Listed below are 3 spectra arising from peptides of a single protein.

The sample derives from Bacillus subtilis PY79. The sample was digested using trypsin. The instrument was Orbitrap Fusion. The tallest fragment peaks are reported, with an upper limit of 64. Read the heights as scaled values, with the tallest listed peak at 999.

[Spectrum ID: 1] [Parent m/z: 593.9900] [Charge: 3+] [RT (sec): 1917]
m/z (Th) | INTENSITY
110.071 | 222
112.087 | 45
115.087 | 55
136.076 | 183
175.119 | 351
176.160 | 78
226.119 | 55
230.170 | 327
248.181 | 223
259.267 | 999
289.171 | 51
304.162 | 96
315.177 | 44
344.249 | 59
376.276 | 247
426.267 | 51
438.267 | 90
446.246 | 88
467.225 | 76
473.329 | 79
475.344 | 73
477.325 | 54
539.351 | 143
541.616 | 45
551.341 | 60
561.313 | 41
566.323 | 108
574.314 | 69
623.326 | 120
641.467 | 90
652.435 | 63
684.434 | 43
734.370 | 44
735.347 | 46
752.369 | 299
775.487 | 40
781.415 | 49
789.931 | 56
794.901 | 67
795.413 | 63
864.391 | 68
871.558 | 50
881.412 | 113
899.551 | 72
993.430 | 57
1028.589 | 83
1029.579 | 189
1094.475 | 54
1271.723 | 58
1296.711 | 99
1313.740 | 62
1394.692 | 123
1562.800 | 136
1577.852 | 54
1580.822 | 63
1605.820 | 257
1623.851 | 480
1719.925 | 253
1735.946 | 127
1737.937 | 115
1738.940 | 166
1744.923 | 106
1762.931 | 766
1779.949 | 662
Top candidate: (tmt)-RGLITEEERYER (very high)
Ions assigned: 175.119 y1, 304.162 y2, 467.225 y3, 623.326 y4, 752.369 y5, 881.412 y6, 1394.692 y11, 899.551 b6, 1028.589 b7, 1313.740 b9, 735.347 y5-NH3, 864.391 y6-NH3, 993.430 y7-NH3, 1094.475 y8-NH3, 426.267 b2-NH3, 539.351 b3-NH3, 652.435 b4-NH3, 1296.711 b9-NH3, 871.558 a6, 1779.949 precursor, 112.087 imm. R-NH3, 136.076 imm. Y, 230.170 whole tag

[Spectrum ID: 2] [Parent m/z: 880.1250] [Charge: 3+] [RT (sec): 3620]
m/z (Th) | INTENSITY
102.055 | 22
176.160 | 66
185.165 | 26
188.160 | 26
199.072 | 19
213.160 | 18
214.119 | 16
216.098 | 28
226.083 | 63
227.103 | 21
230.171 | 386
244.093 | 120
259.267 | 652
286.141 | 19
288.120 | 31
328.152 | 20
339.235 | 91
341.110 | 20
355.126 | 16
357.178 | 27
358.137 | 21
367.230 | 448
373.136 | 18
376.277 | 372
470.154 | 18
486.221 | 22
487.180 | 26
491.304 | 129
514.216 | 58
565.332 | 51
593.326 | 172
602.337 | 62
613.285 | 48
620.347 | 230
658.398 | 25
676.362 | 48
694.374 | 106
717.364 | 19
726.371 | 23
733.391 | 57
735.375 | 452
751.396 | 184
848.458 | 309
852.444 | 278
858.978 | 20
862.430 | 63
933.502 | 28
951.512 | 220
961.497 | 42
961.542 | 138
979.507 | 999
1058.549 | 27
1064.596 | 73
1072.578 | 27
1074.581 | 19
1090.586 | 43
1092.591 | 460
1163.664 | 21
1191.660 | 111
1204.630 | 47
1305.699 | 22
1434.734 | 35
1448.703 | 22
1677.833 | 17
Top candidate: (tmt)-HPETGEVLVNENELIDEDK(tmt) (very high)
Ions assigned: 376.277 y1, 491.304 y2, 620.347 y3, 735.375 y4, 848.458 y5, 961.542 y6, 1090.586 y7, 1204.630 y8, 367.230 b1, 593.326 b3, 694.374 b4, 751.396 b5, 979.507 b7, 1092.591 b8, 1191.660 b9, 1305.699 b10, 1434.734 b11, 1677.833 b13, 602.337 y3-H2O, 717.364 y4-H2O, 1072.578 y7-H2O, 676.362 b4-H2O, 733.391 b5-H2O, 862.430 b6-H2O, 961.497 b7-H2O, 1074.581 b8-H2O, 339.235 a1, 565.332 a3, 951.512 a7, 1064.596 a8, 1163.664 a9, 185.165 int(VL-CO), 213.160 int(VL), 214.119 int(VN), 216.098 int(NE-CO), 226.083 int(NE-H2O), 227.103 int(PE), 244.093 int(NE), 286.141 int(GEV), 288.120 int(ETG), 328.152 int(PET), 355.126 int(ENE-H2O), 357.178 int(NEL), 358.137 int(NEN), 373.136 int(ENE), 486.221 int(ENEL), 487.180 int(NENE), 514.216 int(PETGE), 613.285 int(PETGEV), 102.055 imm. E, 230.171 whole tag

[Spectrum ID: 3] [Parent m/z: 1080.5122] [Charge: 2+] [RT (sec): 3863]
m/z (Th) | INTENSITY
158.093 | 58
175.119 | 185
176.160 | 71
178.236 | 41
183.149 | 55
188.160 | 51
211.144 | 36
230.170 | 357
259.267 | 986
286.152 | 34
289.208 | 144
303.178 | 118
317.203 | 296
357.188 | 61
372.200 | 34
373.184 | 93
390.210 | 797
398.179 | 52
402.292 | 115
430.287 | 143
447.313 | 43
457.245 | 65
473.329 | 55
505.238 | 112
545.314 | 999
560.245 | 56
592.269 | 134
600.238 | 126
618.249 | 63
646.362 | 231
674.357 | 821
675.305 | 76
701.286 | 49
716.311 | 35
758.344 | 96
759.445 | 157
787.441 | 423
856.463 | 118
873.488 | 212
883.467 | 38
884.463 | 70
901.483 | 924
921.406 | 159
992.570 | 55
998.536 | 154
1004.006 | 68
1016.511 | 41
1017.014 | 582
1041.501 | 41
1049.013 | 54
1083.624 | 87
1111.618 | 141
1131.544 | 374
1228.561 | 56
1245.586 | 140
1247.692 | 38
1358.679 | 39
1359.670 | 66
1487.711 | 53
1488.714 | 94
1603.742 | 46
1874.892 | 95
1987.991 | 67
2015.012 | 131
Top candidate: (tmt)-SLDELNPIYM(ox)M(ox)SDSGAR (very high)
Ions assigned: 175.119 y1, 303.178 y3, 390.210 y4, 505.238 y5, 592.269 y6, 317.203 b1, 430.287 b2, 545.314 b3, 674.357 b4, 787.441 b5, 901.483 b6, 998.536 b7, 1111.618 b8, 158.093 y1-NH3, 286.152 y3-NH3, 372.200 y4-H2O, 373.184 y4-NH3, 675.305 y7-CH4SO, 883.467 b6-H2O, 884.463 b6-NH3, 289.208 a1, 402.292 a2, 646.362 a4, 759.445 a5, 873.488 a6, 1083.624 a8, 183.149 int(PI-CO), 211.144 int(PI), 230.170 whole tag

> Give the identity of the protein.
DNA-directed RNA polymerase subunit beta' (rpoC, P37871).

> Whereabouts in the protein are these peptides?
RGLITEEERYER (689-700), SLDELNPIYMMSDSGAR (719-735), HPETGEVLVNENELIDEDK (854-872).

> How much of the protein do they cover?
48 of 1199 residues covered (4%).